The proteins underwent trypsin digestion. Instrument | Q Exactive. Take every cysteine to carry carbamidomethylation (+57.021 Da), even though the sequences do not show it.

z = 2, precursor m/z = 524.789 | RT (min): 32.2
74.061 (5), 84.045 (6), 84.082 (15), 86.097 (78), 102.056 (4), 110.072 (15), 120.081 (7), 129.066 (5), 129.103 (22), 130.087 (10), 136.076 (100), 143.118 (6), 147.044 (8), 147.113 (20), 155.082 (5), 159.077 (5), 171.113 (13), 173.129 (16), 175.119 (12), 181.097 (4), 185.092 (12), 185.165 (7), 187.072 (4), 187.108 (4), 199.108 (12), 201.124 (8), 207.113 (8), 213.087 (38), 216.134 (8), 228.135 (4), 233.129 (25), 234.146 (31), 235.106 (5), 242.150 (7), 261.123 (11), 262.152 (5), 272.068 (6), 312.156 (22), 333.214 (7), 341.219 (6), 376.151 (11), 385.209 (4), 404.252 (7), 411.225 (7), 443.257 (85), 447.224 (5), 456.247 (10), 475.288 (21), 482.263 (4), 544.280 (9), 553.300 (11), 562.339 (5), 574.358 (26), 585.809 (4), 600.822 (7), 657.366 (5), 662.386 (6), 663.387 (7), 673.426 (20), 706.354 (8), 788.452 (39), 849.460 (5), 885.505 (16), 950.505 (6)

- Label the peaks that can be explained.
  147.11 y1 +K, 234.15 y2 +S, 333.21 y3 +V, 404.25 y4 +A, 475.29 y5 +A, 574.36 y6 +V, 673.43 y7 +V, 788.45 y8 +D, 885.51 y9 +P, 443.26 y9^2, 261.12 b2 +YP, 376.15 b3 +D, 129.10 y1-H2O, 130.09 y1-NH3, 216.13 y2-H2O, 233.13 a2, 143.12 VA-CO internal, 171.11 VA internal, 185.09 PD-CO internal, 187.11 VS internal, 213.09 PD internal, 242.15 VAA internal, 312.16 PDV internal, 341.22 VVAA internal, 385.21 DVVA internal, 411.23 PDVV internal, 482.26 PDVVA internal, 553.30 PDVVAA internal, 84.08 imm. K-NH3, 136.08 imm. Y

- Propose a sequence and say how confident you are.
  YPDVVAAVSK (confidence 99%)